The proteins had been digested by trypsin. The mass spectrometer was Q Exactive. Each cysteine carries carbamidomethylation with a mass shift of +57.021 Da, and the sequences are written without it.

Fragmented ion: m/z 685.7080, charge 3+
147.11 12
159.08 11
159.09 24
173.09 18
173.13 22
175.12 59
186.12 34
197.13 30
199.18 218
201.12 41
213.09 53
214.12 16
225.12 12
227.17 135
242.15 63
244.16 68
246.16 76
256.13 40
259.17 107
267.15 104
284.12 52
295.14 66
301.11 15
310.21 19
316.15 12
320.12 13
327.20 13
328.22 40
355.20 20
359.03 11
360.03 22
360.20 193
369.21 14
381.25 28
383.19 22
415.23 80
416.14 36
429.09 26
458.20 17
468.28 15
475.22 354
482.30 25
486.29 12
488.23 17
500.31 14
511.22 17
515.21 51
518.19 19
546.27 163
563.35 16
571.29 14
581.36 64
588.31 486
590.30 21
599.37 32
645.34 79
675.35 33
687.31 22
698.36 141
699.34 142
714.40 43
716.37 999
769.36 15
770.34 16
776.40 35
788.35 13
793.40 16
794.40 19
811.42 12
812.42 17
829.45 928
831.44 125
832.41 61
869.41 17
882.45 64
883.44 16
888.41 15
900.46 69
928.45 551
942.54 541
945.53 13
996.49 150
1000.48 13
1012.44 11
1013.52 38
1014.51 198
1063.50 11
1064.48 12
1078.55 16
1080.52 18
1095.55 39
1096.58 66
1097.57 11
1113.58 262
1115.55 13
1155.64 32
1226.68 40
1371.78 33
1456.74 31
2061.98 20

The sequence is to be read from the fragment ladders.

The precursor is at m/z 685.7080, its charge is 3+, and its neutral mass is 2054.102 Da.

y-ion series, C-terminus onward, starting at 19.018 (water plus a proton):
y1 175.12: +156.10 = R
y2 246.16: +71.04 = A
y3 360.20: +114.04 = N
y4 475.22: +115.02 = D
y5 588.31: +113.09 = L/I
y6 716.37: +128.06 = Q
y7 829.45: +113.08 = L/I
y8 942.54: +113.09 = L/I
y10 1155.64: +213.10 = a mass that would fit N + V
y(n) 1456.74: +301.10 = a mass that would fit D + W
From the last y ion to the intact peptide (MH+): 598.37 = unidentified residues

b series, N-terminal residue first, counted from a proton (1.007):
b2 227.17: +226.16 = tentatively L/I + L/I
b3 328.22: +101.05 = T
b5 500.31: +172.09 = a mass that would fit A + T
b6 599.37: +99.06 = V
b7 714.40: +115.03 = D
b(n) 900.46: +186.06 = a mass that would fit W, or A + D, or E + G
b(n) 1014.51: +114.05 = N
b(n) 1113.58: +99.07 = V

That gives {226.16}T{172.09}VD{186.06}NVLLQLDNAR; these steps do not settle the rest. L = Leu or Ile.

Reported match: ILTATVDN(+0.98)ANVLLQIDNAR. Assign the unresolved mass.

226.16 = IL (calculated 226.168)
172.09 = AT (calculated 172.085)
186.06 = N(+0.98)A (calculated 186.064)
Calculated mass 2054.101 Da; observed 2054.102 Da.

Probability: 98%
Peak labels: y6 (716.37), y7 (829.45), y8 (942.54), y5 (588.31), y4 (475.22), b11 (1113.58), a2 (199.18), b10 (1014.51), y3 (360.20), b10-H2O (996.49), y6-NH3 (699.34), y6-H2O (698.36), b2 (227.17), y7++ (415.23), y2 (246.16), b9 (900.46), b9-H2O (882.45), b6-H2O (581.36), internal LQ (242.15), y1 (175.12), b7 (714.40), internal TV (201.12), b3 (328.22), internal DN(+0.98)AN (416.14), internal NV-CO (186.12), b6 (599.37), y10 (1155.64), y13 (1456.74), b4-H2O (381.25), b5-H2O (482.30), internal TV-CO (173.13), b3-H2O (310.21), internal TA (173.09), y4-NH3 (458.20), internal NV (214.12), b9-NH3 (883.44), internal N(+0.98)AN (301.11), b5 (500.31), internal NVL (327.20), internal TVD (316.15), b8-H2O (811.42)